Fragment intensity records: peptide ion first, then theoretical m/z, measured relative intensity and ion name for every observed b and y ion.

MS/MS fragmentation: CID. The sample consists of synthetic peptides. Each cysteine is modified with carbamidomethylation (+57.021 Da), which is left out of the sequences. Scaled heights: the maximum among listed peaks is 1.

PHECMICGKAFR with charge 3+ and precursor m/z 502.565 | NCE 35
175.119;0.025 (y1)
235.119;0.266 (b2)
289.674;0.051 (y5++)
322.187;0.038 (y2)
328.120;0.013 (b5++)
364.162;0.025 (b3)
369.689;0.114 (y6++)
393.224;0.127 (y3)
426.231;0.025 (y7++)
464.677;0.038 (b7++)
491.752;0.089 (y8++)
493.188;0.203 (b8++)
521.319;0.038 (y4)
524.192;0.038 (b4)
571.767;0.278 (y9++)
578.341;0.177 (y5)
592.754;0.013 (b10++)
636.288;1.000 (y10++)
655.233;0.114 (b5)
666.288;0.013 (b11++)
704.818;0.304 (y11++)
738.372;0.203 (y6)
768.317;0.089 (b6)
851.456;0.038 (y7)
928.347;0.013 (b7)
982.496;0.013 (y8)

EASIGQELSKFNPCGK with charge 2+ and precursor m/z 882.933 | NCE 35
461.218;1.000 (y4)
575.261;0.333 (y5)
682.835;0.556 (y12++)
701.354;0.222 (b13++)
722.329;0.556 (y6)
739.377;0.556 (y13++)
782.893;0.889 (y14++)
809.880;0.222 (b15++)
818.412;0.444 (y15++)
828.410;0.222 (b8)
850.424;1.000 (y7)
937.456;0.778 (y8)
1050.540;0.556 (y9)
1179.583;0.556 (y10)
1190.605;0.222 (b11)
1304.648;1.000 (b12)
1307.641;0.111 (y11)
1364.663;0.667 (y12)

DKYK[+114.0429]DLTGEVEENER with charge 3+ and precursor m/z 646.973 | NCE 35
244.129;0.040 (b2)
304.162;0.040 (y2)
338.648;0.010 (y5++)
388.183;0.130 (y6++)
407.193;0.040 (b3)
418.204;0.150 (y3)
439.224;0.030 (b6++)
452.704;0.020 (y7++)
481.215;0.100 (y8++)
489.748;0.200 (b7++)
518.259;0.090 (b8++)
531.739;0.110 (y9++)
547.247;0.360 (y4)
582.780;0.590 (b9++)
588.281;0.070 (y10++)
632.314;0.810 (b10++)
676.290;1.000 (y5)
696.836;0.240 (b11++)
761.357;0.150 (b12++)
764.357;0.070 (b5)
766.863;0.030 (y12++)
775.358;0.500 (y6)
818.378;0.060 (b13++)
848.395;0.110 (y13++)
877.441;0.120 (b6)
882.900;0.070 (b14++)
904.401;0.100 (y7)
961.422;0.250 (y8)
978.489;0.140 (b7)
1035.510;0.040 (b8)
1062.470;0.050 (y9)
1164.553;0.080 (b9)
1263.622;0.020 (b10)